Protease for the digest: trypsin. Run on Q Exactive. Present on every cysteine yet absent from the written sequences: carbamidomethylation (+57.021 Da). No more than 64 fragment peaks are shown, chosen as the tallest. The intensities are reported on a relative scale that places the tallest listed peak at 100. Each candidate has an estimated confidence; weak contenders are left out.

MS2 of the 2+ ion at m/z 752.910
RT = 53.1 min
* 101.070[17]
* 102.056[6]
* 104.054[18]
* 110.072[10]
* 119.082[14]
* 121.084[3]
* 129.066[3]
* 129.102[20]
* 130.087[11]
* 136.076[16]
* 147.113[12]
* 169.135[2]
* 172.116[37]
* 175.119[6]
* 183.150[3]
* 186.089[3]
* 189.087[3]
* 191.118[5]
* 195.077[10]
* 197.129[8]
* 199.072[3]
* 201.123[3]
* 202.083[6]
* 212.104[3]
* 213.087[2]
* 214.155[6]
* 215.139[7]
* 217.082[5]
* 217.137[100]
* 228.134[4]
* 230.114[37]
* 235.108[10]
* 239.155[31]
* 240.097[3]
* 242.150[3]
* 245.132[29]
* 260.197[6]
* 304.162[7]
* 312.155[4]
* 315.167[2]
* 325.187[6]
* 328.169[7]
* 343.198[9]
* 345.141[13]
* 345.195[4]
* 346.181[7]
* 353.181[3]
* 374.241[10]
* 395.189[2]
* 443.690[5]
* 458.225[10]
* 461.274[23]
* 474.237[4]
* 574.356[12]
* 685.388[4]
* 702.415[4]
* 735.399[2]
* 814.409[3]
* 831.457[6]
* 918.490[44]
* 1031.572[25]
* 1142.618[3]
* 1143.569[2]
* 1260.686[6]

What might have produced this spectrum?
MITQISEQLSNLK
Estimated confidence: 0.99
Lower-ranked matches: none

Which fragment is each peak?
y1 147.113 | y2 260.197 | y3 374.241 | y4 461.274 | y5 574.356 | y6 702.415 | y7 831.457 | y8 918.490 | y9 1031.572 | y11 1260.686 | b2 245.132 | b3 346.181 | b4 474.237 | y1-H2O 129.102 | y1-NH3 130.087 | y6-NH3 685.388 | y6-NH3++ 343.198 | b3-H2O 328.169 | a2 217.137 | internal SE-CO 189.087 | internal IT-H2O 197.129 | internal SE-H2O 199.072 | internal IS 201.123 | internal SN 202.083 | internal TQ-H2O 212.104 | internal QI-CO 214.155 | internal IT 215.139 | internal SE 217.082 | internal NL 228.134 | internal TQ 230.114 | internal QI 242.150 | internal LSN 315.167 | internal SEQ 345.141 | internal QISE 458.225 | imm(Q) 101.070 | imm(E) 102.056 | imm(M) 104.054

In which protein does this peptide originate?
HD domain-containing protein (HMPREF9195_01765, A0AA87NPN7, Treponema medium), residues 73 to 85.

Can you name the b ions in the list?
b2, b3 and b4.

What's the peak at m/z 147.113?
What appears at m/z 147.113 is y1, namely the last residue (K), charge 1+.

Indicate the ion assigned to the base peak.
Ion: a2. m/z: 217.137. Corresponds to the first 2 residues (MI), charge 1+, minus CO.